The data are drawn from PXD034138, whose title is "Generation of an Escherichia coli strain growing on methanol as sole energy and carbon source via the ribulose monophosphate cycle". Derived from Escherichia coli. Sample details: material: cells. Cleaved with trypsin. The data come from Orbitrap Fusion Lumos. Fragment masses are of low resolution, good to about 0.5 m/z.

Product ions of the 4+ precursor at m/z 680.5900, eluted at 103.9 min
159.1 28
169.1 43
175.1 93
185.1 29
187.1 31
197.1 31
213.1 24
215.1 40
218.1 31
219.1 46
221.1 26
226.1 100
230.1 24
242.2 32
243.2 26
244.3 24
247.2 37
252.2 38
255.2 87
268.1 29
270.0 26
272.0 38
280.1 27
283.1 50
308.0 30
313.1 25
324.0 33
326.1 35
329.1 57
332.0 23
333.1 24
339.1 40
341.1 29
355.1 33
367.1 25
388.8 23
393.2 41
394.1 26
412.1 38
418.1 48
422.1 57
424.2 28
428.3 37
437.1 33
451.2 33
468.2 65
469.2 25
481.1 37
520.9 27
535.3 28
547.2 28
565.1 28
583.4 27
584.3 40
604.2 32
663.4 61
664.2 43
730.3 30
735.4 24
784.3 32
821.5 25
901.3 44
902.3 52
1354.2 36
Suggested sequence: GIHNLSQAPQEGC[Carbamidomethyl]VLTIGNFDGVHR (confidence 0.90)
Formula: C116H183N37O37S
Calculated monoisotopic mass: 2718.3296 Da
Precursor error: +0.5 ppm
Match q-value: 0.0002
From protein: Bifunctional riboflavin kinase/FMN adenylyltransferase (ribF, P0AG42)
Location: 6-30
Neutral mass: 2718.331 Da
Residues whose order the peaks leave open: G1-H3, S6-A8, P9-N19, G22-H24
Fragment ions:
y1 175.1
y4 468.2
y5 583.4
y6 730.3
b3 308.0
b4 422.1
b5 535.3
b5^2+ 268.1
b8 821.5
y3-H2O 393.2
y5-H2O 565.1
y13-H2O^2+ 735.4
a3 280.1
y8 or y16^2+ 901.3
y4 13C 469.2